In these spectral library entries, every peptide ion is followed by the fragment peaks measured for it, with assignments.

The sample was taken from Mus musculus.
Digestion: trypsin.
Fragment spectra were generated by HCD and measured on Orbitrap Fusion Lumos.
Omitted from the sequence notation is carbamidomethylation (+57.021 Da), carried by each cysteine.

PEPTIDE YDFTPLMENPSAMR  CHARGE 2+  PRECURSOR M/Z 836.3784
137.0787 2
173.5420 9
173.5515 39
175.1187 3 y1
178.8287 2
181.1086 2
183.1489 5 internal PL-CO
195.1225 26
209.1028 8
211.1437 7 internal PL
221.1281 6 internal FT-CO
231.1124 3 internal FT-H2O
235.1075 2 internal DF-CO
249.1233 8 internal FT
251.1024 4 a2
263.1023 2 internal DF
269.1280 7
279.0973 22 b2
290.1597 2
346.1389 4 internal DFT-H2O
364.1499 5 internal DFT
398.1717 3 a3
426.1656 12 b3
471.2255 2 internal PLME
478.4384 2
481.2068 3
482.1904 4
499.2187 2 a4
509.2034 7 b4-H2O
523.1816 3
527.2128 10 b4
527.2883 2
561.2806 14 y5
573.2757 23 y10^2
623.7993 4 y11^2
663.3665 2
675.3240 16 y6
679.3540 2
688.8309 3
719.3397 2 b6-H2O
726.3790 2
763.4269 3
771.4019 5
804.3654 21 y7
827.8707 4 precursor-NH3^2
833.1774 3
935.4079 25 y8
946.4964 15
946.8309 17
1013.8477 3
1014.1862 4
1035.5282 2
1046.8733 6
1047.2053 6
1048.4924 9 y9
1070.8811 3
1145.5427 100 y10
1146.3958 3
1206.1069 4
1214.1208 2
1246.5892 8 y11
1247.5913 8 y11 13C
1270.6545 2
1393.6594 4 y12
Confidence in the match: 0.99

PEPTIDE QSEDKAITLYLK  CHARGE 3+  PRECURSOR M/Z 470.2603
126.0548 6
129.1021 50 y1-H2O
130.0862 21 y1-NH3
136.0756 45 imm. Y
147.1127 38 y1
157.1334 10
171.0763 11
173.5479 9
175.1189 9
177.1022 8
187.1440 17 internal IT-CO
198.0873 7 b2-H2O
199.0712 8 b2-NH3
201.1233 6
205.0971 13
215.1390 20 internal IT
226.1186 10
242.1863 6 y2-H2O
244.1292 9 internal DK
249.1597 20 internal LY-CO
260.1969 40 y2
267.6191 6
277.1546 13 internal LY
283.1440 7
289.1618 7
307.1504 7
312.1427 18
319.1400 13
321.1481 14 b6-H2O^2
327.1300 6 b3-H2O
363.6926 17
378.2021 25 internal TLY
402.2462 20
423.2603 52 y3
428.7068 5 b8-NH3^2
442.1568 18 b4-H2O
459.1831 6
464.2574 15 precursor-H2O^3
491.2863 6 internal ITLY
536.3442 39 y4
549.3143 35
553.2255 9
570.2515 11 b5-H2O
571.2377 12 b5-NH3
614.2786 8
620.3517 21
623.2783 12
624.2636 34
627.3135 5
628.3170 9
637.3921 100 y5
640.8584 10 y11^2
642.2733 61 b6-NH3
665.3260 7
696.3743 6
712.3623 7
717.3671 6
734.3939 22
750.4757 29 y6
755.3570 15 b7-NH3
774.3890 19
791.4155 39
821.5125 22 y7
838.3950 8
Confidence in the match: 0.99

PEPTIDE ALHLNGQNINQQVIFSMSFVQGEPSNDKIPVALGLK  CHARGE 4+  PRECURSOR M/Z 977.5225
159.1128 7 y3^2
173.5484 100
228.1336 8 internal LN
243.1082 9 internal QN
356.1933 7 internal QNI
371.1670 7 internal NQQ
501.3389 9 y5
593.8038 9 b11-NH3^2
602.3151 21 b11^2
610.8275 8
611.3250 10
657.8311 10 b12-NH3^2
666.3454 19 b12^2
666.8446 24 b12^2 13C
676.4013 11 y13^2
697.4590 28 y7
698.8647 8
707.3669 8 b13-NH3^2
715.8799 13 b13^2
716.3777 20 b7-H2O
734.3964 9 b7
769.4300 9 y15^2
769.9322 10 y15^2 13C
814.9346 19
825.4503 8
833.4659 16 y16^2
848.4368 16 b8
860.4235 12
882.9890 10 y17^2
883.4978 16 y17^2 13C
930.4747 8
931.1279 7
938.6425 7 y9
957.0320 14
961.5212 27 b9
973.9970 9
1000.0458 17 y19^2
1000.5466 32 y19^2 13C
1021.0528 25
1021.3030 11
1065.5598 12 y20^2
1066.0641 18 y20^2 13C
1070.4933 8
1075.5616 20 b10
1109.0819 23 y21^2
1116.3375 7
1120.5210 9
1126.0146 8
1152.6063 9
1175.6497 7
1182.6118 41 y22^2
1186.5459 9
1203.6185 9 b11
1231.1398 8
1239.1564 28 y23^2
1239.6581 65 y23^2 13C
1248.3535 7
1289.1921 24
1331.6824 9 b12
1351.7903 28 y13
1430.7571 9 b13
1431.7599 12 b13 13C
1538.8645 11
1940.2983 10
Confidence in the match: 0.99

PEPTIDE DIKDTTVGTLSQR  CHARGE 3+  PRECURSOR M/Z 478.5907
129.1021 19
131.0813 5 internal GT-CO
136.0756 3
159.0763 5 internal GT
173.1283 12
173.5467 8
175.1188 16 y1
187.1439 8
201.1232 32 a2
216.0976 4 internal SQ
226.1549 4
229.1182 5 b2
244.1290 5 internal KD
252.1506 5 y4^2
254.1499 3
265.1585 3
286.1507 4 y2-NH3
293.6686 5 y5-H2O^2
300.1185 3
303.1772 10 y2
319.6604 6
322.1795 25 y6-H2O^2
327.1667 3 internal KDT-H2O
345.1765 4 internal KDT
371.7140 4 y7-H2O^2
373.1823 6 y3-NH3
390.2093 80 y3
410.2028 7
418.2284 4
428.2137 11
440.2498 3 y12^3
446.2241 10 internal KDTT
454.2293 3 b4-H2O
472.2397 9 b4
487.2983 6
499.7796 3
500.2806 3
503.2932 44 y4
522.7818 6 b10^2
527.2816 4
545.2931 7 a5
555.2764 6 b5-H2O
573.2875 9 b5
594.3226 8 y11-H2O^2
600.3807 3
602.3143 3
604.3408 23 y5
612.2981 3
630.3090 3
638.3138 12
643.3514 58 y6-H2O
656.3246 32 b6-H2O
661.3621 100 y6
674.3345 30 b6
729.4243 5
742.4197 16 y7-H2O
755.3918 3 b7-H2O
760.4292 9 y7
773.4024 4 b7
830.4228 3 b8
832.4153 4
834.4190 3
843.4662 6 y8-H2O
913.4619 5 b9-H2O
Confidence in the match: 0.99

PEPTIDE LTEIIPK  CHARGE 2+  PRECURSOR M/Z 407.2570
87.0995 3
88.0391 2
101.0707 2
102.0546 4 imm. E
110.0710 10
120.0805 18
125.1071 4
129.1019 19 y1-H2O
130.0648 2
130.0859 4 y1-NH3
136.0754 5
142.1224 13
143.1176 12
147.1125 10 y1
152.1067 6
169.1333 4
171.1124 3
173.5426 3
173.5521 8
175.1187 11
187.1438 23 a2
197.1282 10 b2-H2O
197.1648 2
199.1804 5 internal II-CO
201.1232 4
203.1024 4 internal TE-CO
213.0869 2 internal TE-H2O
215.1388 18 b2
226.1549 12 y2-H2O
227.1750 2 internal II
231.0973 17 internal TE
235.1075 5
240.1339 2
243.1338 8 internal EI
244.1654 100 y2
295.1513 2
301.1870 3
312.1779 4
326.1710 7 b3-H2O
344.1817 26 b3
347.1678 29
354.1662 3
357.2498 11 y3
412.2300 2
413.2258 3
425.2622 3
429.2718 3 a4
457.2665 4 b4
470.3349 6 y4
523.2651 2
531.3046 4
536.2950 2
553.3217 3
560.2955 2
569.2487 3
581.3671 3 y5-H2O
586.3216 2
599.3778 13 y5
678.3743 6
700.4251 20 y6
710.4092 3
718.3635 2
766.4586 2
805.3979 4
Confidence in the match: 0.99

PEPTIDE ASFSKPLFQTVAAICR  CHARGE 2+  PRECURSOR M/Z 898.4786
159.0761 2 b2
159.1128 3
173.5472 75
173.5562 5
189.5528 2
216.1342 20 internal SK
218.0964 2
235.1078 2 internal SF
239.3828 2
244.1663 2
273.2003 2
288.1344 6 b3-H2O
306.1446 5 b3
312.1155 3
317.7975 3
341.1448 3
365.1822 4 a4
375.1660 5 b4-H2O
375.2652 3
383.1931 5
393.1765 15 b4
448.2334 2 y3
519.2700 4 y4
521.2722 5 b5
548.2726 4
549.2742 12
556.3094 8
558.2266 3
584.2993 3
590.3065 5 y5
596.2975 3
604.7847 6
634.2543 3
638.3465 4 y11^2
702.3939 6 y12^2
733.3205 4
787.8600 3
790.4235 4 y7
855.3668 3
889.4733 6 precursor-H2O^2
889.9745 7 precursor-H2O^2 13C
918.4825 7 y8
1051.4946 7
1065.5485 9 y9
1170.6138 14
1178.6284 6 y10
1251.6129 5
1275.6860 100 y11
1403.7915 3 y12
1759.9464 3
Confidence in the match: 0.99